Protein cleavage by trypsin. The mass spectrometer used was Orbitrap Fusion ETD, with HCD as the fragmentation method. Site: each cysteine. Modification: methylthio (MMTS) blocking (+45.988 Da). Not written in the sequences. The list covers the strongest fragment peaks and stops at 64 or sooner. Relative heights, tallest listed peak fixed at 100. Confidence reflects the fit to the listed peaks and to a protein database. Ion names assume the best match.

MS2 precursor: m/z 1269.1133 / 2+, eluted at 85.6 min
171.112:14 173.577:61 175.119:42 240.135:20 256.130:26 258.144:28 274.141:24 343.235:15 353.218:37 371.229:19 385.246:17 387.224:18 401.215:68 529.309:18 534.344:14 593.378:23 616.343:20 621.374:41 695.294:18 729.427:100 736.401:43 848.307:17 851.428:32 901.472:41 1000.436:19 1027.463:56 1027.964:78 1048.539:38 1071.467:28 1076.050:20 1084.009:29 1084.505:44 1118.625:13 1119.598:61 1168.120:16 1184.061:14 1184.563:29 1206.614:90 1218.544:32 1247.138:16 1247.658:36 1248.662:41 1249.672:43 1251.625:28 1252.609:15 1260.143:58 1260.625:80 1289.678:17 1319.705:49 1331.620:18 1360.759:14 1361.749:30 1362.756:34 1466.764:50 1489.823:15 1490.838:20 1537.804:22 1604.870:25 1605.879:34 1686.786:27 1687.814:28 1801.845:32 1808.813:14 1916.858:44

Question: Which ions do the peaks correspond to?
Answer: {"y1 +R": 175.12, "y3 +PE": 401.22, "y4 +K": 529.31, "y5 +S": 616.34, "y6 +L": 729.43, "y8 +GD": 901.47, "y9 +F": 1048.54, "y10 +A": 1119.60, "y11 +S": 1206.61, "y12 +L": 1319.71, "y13 +F": 1466.76, "y14 +A": 1537.80, "y15 +C": 1686.79, "y16 +D": 1801.85, "y17 +D": 1916.86, "y18++ +H": 1027.46, "y19++ +L": 1084.01, "y21++ +SI": 1184.06, "b2 +VA": 171.11, "b3 +S": 258.14, "b4 +I": 371.23, "b6 +LH": 621.37, "b7 +D": 736.40, "b8 +D": 851.43, "b9 +C": 1000.44, "b10 +A": 1071.47, "b11 +F": 1218.54, "b12 +L": 1331.62, "b17": 1808.81, "b3-H2O": 240.14, "b4-H2O": 353.22, "a4": 343.24, "a6": 593.38, "int(ASIL)": 385.25, "y18++ isotope": 1027.96, "y19++ isotope": 1084.51, "y21++ isotope": 1184.56}

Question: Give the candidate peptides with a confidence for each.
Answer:
1) VASILHDDCAFLSAFGDLSKPER - secure, 99%
Probably mixed in: TTAIMADNIDKIETSGPLELFVR, 2+, precursor 1267.66. Ions: b3 274.14, b4 387.22, y4 534.34, y10 1118.63, y11 1247.66, y12 1360.76